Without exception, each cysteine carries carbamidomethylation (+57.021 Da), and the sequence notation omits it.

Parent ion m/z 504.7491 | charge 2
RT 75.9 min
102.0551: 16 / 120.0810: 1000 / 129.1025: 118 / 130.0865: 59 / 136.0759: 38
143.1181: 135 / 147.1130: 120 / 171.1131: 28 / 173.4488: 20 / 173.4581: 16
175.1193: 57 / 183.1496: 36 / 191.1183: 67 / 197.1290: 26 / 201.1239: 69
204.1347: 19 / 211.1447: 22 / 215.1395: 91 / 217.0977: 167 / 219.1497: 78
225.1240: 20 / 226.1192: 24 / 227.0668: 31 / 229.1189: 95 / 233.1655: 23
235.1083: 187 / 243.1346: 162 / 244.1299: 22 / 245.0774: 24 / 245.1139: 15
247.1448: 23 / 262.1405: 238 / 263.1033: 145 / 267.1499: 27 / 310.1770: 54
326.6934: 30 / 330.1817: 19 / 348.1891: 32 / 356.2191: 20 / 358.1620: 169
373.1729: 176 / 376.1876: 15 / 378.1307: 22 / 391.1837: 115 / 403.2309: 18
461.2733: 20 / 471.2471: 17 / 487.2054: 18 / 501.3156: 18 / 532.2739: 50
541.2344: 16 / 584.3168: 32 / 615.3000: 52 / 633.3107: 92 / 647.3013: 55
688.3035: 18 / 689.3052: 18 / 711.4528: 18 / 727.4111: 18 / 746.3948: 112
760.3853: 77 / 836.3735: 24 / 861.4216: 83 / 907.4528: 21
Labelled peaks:
ion	m/z
immonium F	120.0810
y2+	262.1405
a2+	235.1083
y3-H2O+	373.1729
int DLE	358.1620
int LE	243.1346
b2+	263.1033
y1+	147.1130
y1-H2O+	129.1025
y3+	391.1837
y6+	746.3948
int DL	229.1189
y5+	633.3107
int LE-CO	215.1395
y7+	861.4216
int DL-CO	201.1239
y1-NH3+	130.0865
y5-H2O+	615.3000
a3+	348.1891
int ED-H2O	227.0668
int ED	245.0774
y2-H2O+	244.1299
int LEI	356.2191
int LE-H2O	225.1240
int EIED	487.2054
int DLEI	471.2471
immonium E	102.0551
b3+	376.1876
y2-NH3+	245.1139
Candidate peptides:
#1 FDLEIEDK, probability 99%
Modified residues: none | Formula: C45H69N9O17 | Calculated mass: 1007.4811 Da | Precursor mass error: +2.5 ppm | Explained intensity: 71% | Backbone bonds with an ion: 6 of 7 | Organism: Fusobacterium nucleatum | Residues the ladder does not order: E4-I5

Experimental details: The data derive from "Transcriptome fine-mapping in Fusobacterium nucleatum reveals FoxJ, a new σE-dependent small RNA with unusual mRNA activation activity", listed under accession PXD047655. In terms of species, the sample is from Fusobacterium nucleatum subsp. nucleatum ATCC 23726. The sample: strain: ATCC 23726; material: cells; genome: NZ_CP028109.1. The enzyme used for digestion was trypsin. Measured on Orbitrap Fusion (HCD).